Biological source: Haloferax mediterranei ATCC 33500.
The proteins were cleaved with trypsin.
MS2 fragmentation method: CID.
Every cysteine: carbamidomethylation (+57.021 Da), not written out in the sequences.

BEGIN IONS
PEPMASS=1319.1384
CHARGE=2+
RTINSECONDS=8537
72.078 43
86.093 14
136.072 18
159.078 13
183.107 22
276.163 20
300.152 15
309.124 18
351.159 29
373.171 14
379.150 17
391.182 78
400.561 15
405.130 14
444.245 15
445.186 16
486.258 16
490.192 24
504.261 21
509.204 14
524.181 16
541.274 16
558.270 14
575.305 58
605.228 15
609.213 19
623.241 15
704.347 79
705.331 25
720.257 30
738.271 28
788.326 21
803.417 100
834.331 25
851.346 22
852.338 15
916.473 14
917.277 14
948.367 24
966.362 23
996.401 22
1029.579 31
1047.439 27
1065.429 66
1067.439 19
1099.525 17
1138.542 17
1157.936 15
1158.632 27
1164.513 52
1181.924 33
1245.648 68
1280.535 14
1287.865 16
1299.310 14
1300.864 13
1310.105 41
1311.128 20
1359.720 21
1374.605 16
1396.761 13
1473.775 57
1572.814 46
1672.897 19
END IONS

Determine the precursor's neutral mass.
By the relation M = (m/z − 1.00728) × 2, M is 2636.262 Da.

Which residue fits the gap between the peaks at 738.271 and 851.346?
It works out to 113.075, which fits leucine or isoleucine (L/I) (residue mass 113.084).

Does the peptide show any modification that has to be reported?
None.

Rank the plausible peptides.
TGGYEDDLDVVDISELIVEALDEK (prob. 0.99)

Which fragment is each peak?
{"y(7)": 803.42, "y(6)": 704.35, "y(3)": 391.18, "y(11)": 1245.65, "b(10)": 1065.43, "y(5)": 575.31, "y(13)": 1473.78, "b(11)": 1164.51, "y(14)": 1572.81, "imm V": 72.08, "y(9)": 1029.58, "b(7)-H2O": 720.26, "b(7)": 738.27, "b(10)-H2O": 1047.44, "y(10)": 1158.63, "b(9)-H2O": 948.37, "b(5)-H2O": 490.19, "b(9)": 966.36, "b(8)": 851.35, "y(4)": 504.26, "b(13)-H2O": 1374.61, "y(4)-H2O": 486.26, "b(6)-H2O": 605.23, "b(6)": 623.24, "y(5)-NH3": 558.27, "y(3)-H2O": 373.17, "b(2)": 159.08}